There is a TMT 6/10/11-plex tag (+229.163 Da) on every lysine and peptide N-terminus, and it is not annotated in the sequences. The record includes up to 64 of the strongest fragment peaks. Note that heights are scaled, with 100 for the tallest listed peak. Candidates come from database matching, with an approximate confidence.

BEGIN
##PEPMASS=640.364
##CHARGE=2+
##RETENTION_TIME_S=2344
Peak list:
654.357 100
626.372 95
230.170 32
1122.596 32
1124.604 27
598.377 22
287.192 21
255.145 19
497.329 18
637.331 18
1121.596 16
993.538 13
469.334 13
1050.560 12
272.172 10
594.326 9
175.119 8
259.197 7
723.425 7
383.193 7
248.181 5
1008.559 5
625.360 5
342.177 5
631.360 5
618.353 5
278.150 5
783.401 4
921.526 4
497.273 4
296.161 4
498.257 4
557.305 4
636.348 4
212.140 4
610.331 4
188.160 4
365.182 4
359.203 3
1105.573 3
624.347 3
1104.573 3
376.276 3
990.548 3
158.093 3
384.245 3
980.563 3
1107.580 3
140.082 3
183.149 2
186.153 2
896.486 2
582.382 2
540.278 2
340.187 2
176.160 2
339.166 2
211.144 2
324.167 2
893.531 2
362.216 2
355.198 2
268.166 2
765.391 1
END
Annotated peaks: y6 654.357; b4 626.372; cleaved tag 230.170; a4 598.377; b1 287.192; y2-NH3 255.145; b3 497.329; y6-NH3 637.331; y9 993.538; a3 469.334; y2 272.172; y1 175.119; a1 259.197; b5 723.425; int PPTS 383.193; b8 1008.559; y3-NH3 342.177; prec-H2O^2 631.360; int PPT-H2O 278.150; y7 783.401; b7 921.526; y9^2 497.273; int PPT 296.161; y5 557.305; y6-H2O 636.348; y3 359.203; b8-H2O 990.548; y1-NH3 158.093; b2 384.245; a8 980.563; int PL-CO 183.149; y8 896.486; y5-NH3 540.278; int PLE 340.187; int PL 211.144; a7 893.531; y7-H2O 765.391
Peptide candidates: {"GPLEPPTSPR": "confident, 99%"}
Theoretical neutral mass: 1278.7135 Da
Matched intensity: 74%
Bond coverage: 8 of 9
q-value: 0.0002
Precursor neutral mass: 1278.713 Da

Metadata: Species: Drosophila melanogaster. Sample details: run type: fraction series; strain: w1118; material: thorax (skeletal muscle), male; mixed conditions: age 1 week and 8 weeks; fraction: 14. The protein sample was treated with trypsin for digestion. Precursors were fragmented using HCD; instrument: Orbitrap Fusion.